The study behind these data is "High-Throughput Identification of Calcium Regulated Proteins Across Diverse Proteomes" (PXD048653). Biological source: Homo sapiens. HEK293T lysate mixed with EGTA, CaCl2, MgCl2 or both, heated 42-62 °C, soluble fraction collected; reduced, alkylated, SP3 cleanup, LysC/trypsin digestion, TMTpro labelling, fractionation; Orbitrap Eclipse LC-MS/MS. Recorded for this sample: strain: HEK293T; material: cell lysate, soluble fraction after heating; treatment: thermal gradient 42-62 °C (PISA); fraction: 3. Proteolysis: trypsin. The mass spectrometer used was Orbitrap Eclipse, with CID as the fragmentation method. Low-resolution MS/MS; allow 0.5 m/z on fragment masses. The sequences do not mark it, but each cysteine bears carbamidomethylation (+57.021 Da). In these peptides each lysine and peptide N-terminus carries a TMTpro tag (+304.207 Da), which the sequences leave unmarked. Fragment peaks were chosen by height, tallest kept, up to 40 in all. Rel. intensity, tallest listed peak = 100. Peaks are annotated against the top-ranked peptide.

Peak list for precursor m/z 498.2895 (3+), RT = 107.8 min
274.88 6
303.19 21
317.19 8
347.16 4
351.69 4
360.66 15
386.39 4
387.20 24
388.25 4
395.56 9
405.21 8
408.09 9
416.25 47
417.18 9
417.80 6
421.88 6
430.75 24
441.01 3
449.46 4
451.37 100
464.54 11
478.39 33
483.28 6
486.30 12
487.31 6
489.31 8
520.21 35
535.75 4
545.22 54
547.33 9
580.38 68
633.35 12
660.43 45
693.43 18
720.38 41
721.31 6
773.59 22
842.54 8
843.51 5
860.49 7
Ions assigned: y3 (405.21), y4 (520.21), y5 (633.35), y5(2+) (317.19), y6 (720.38), y6(2+) (360.66), b2 (547.33), b3 (660.43), b4 (773.59), b5 (860.49), b5(2+) (430.75), b7(2+) (545.22), y3-H2O (387.20), y6-H2O(2+) (351.69), b5-H2O (842.54), b5-H2O(2+) (421.88), b6-H2O(2+) (478.39), b7-H2O(2+) (535.75), y6 iso1 (721.31), b5-H2O iso1 (843.51)
Matches:
1. LELLSIDTER, 99%
Calculated mass: 1491.8469 Da | Mass error: -0.2 ppm | Matched intensity: 51% | Cleavages seen: 6 of 9 | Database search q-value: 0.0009 | Protein: Centrosomal protein of 135 kDa (CEP135, Q66GS9)